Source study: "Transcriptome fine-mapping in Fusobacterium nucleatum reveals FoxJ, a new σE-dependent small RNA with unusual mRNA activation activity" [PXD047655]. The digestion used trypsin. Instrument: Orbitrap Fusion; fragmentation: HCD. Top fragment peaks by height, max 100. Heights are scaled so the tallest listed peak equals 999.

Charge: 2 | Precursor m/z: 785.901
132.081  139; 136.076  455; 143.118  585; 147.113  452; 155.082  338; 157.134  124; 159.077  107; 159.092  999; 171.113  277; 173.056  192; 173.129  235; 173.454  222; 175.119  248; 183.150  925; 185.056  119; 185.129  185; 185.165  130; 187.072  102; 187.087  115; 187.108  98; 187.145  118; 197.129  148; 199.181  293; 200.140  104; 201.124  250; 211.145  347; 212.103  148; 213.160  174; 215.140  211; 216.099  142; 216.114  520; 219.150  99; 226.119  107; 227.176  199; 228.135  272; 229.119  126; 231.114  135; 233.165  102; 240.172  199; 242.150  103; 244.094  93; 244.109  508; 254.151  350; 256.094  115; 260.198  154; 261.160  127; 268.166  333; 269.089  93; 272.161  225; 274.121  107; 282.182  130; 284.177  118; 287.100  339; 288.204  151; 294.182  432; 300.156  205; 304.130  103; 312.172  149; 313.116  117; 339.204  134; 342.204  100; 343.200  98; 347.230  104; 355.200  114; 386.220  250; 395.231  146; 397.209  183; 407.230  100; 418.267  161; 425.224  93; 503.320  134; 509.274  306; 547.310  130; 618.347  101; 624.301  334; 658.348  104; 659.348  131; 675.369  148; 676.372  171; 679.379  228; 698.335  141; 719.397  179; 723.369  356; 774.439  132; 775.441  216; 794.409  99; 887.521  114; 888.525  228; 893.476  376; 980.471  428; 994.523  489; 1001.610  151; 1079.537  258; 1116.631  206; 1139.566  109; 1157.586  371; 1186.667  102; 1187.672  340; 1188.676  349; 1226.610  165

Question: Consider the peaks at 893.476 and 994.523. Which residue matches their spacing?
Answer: The step is 101.047; threonine (T) has residue mass 101.048 and matches it.

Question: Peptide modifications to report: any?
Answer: Negative.

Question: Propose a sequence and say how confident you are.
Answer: GIGWYTGIVDNTFK
Confidence: 99%

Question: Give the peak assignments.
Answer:
mz,ion
136.076,immonium Y
143.118,a2
147.113,y1
159.092,immonium W
171.113,b2
200.140,a3
228.135,b3
254.151,int(TGI-H2O)
272.161,int(TGI)
294.182,y2
395.231,y3
509.274,y4
624.301,y5
723.369,y6
893.476,y8
994.523,y9
1139.566,y10-H2O
1157.586,y10

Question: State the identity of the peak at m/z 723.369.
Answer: What appears at m/z 723.369 is y6, namely the last 6 residues (VDNTFK), charge 1+.

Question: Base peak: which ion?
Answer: The signal at m/z 159.092 corresponds to immonium W, namely the immonium ion of tryptophan.